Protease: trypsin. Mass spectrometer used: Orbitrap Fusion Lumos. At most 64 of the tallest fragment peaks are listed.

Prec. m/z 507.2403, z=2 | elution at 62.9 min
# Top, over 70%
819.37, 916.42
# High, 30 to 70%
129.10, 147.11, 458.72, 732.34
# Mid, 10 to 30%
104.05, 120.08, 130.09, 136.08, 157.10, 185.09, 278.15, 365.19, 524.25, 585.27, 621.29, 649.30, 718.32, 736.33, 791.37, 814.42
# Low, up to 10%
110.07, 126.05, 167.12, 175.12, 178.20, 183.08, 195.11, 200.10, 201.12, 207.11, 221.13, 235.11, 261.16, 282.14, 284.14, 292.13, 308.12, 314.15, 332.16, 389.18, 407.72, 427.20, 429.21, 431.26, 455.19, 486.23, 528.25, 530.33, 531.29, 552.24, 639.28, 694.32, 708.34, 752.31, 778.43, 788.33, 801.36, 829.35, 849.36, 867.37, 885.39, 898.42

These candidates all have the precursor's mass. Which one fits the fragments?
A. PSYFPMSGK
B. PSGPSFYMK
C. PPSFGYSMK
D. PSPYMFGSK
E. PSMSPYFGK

(C)

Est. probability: 99%
Explained peaks:
| m/z | ion |
|---|---|
| 104.05 | imm M |
| 120.08 | imm F |
| 129.10 | y1-18 |
| 130.09 | y1-17 |
| 136.08 | imm Y |
| 147.11 | y1 |
| 157.10 | internal PS-28 |
| 167.12 | a2 |
| 185.09 | internal PS |
| 195.11 | b2 |
| 207.11 | internal SF-28 |
| 235.11 | internal SF |
| 278.15 | y2 |
| 282.14 | b3 |
| 292.13 | internal SFG |
| 308.12 | internal GYS |
| 314.15 | internal PSF-18 |
| 332.16 | internal PSF |
| 365.19 | y3 |
| 389.18 | internal PSFG |
| 429.21 | b4 |
| 455.19 | internal SFGY |
| 458.72 | y8^2 |
| 486.23 | b5 |
| 528.25 | y4 |
| 552.24 | internal PSFGY |
| 585.27 | y5 |
| 639.28 | internal PSFGYS |
| 649.30 | b6 |
| 708.34 | a7 |
| 718.32 | b7-18 |
| 732.34 | y6 |
| 736.33 | b7 |
| 801.36 | y7-18 |
| 819.37 | y7 |
| 849.36 | b8-18 |
| 867.37 | b8 |
| 898.42 | y8-18 |
| 916.42 | y8 |